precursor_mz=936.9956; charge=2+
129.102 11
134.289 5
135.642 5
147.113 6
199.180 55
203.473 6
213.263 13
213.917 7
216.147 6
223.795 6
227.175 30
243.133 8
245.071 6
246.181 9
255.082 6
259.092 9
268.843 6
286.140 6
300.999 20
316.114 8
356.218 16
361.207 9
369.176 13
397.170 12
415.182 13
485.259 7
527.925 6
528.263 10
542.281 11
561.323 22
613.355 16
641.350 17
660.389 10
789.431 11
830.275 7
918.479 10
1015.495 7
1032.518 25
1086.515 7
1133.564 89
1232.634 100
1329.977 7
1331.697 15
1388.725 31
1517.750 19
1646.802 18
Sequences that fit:
1. LIEEGVVTNEEVK(+72.02)DVK (fairly high, 90%)
Mods: lactylation on K13 | Molecular formula: C81H137N19O31 | Monoisotopic mass: 1871.9728 Da | Explained intensity: 80% | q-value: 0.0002 | From protein: 2-oxoglutarate dehydrogenase complex component E1 (LOC113217677, A0A6J1TRZ1) | Precursor neutral mass: 1871.977 Da | Residues the ladder does not order: none
Annotation:
129.102 11 y1-H2O
134.289 5 unassigned
135.642 5 unassigned
147.113 6 y1
199.180 55 a2
203.473 6 unassigned
213.263 13 unassigned
213.917 7 unassigned
216.147 6 unassigned
223.795 6 unassigned
227.175 30 b2
243.133 8 internal IE
245.071 6 unassigned
246.181 9 y2
255.082 6 unassigned
259.092 9 internal EE
268.843 6 unassigned
286.140 6 internal EGV
300.999 20 unassigned
316.114 8 internal EEG
356.218 16 b3
361.207 9 y3
369.176 13 unassigned
397.170 12 unassigned
415.182 13 internal EEGV
485.259 7 b4
527.925 6 unassigned
528.263 10 unassigned
542.281 11 b5
561.323 22 y4
613.355 16 a6
641.350 17 b6
660.389 10 y5
789.431 11 y6
830.275 7 unassigned
918.479 10 y7
1015.495 7 y8-NH3
1032.518 25 y8
1086.515 7 unassigned
1133.564 89 y9
1232.634 100 y10
1329.977 7 unassigned
1331.697 15 y11
1388.725 31 y12
1517.750 19 y13
1646.802 18 y14

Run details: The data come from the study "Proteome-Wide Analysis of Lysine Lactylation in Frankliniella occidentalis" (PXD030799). The sample comes from Frankliniella sp. BIOUG14947-G11. The sample: material: whole insect; extract: anti-lactyllysine immunoaffinity enrichment. The protein sample was treated with trypsin for digestion. Tandem mass spectra were obtained on Q Exactive HF by means of HCD fragmentation.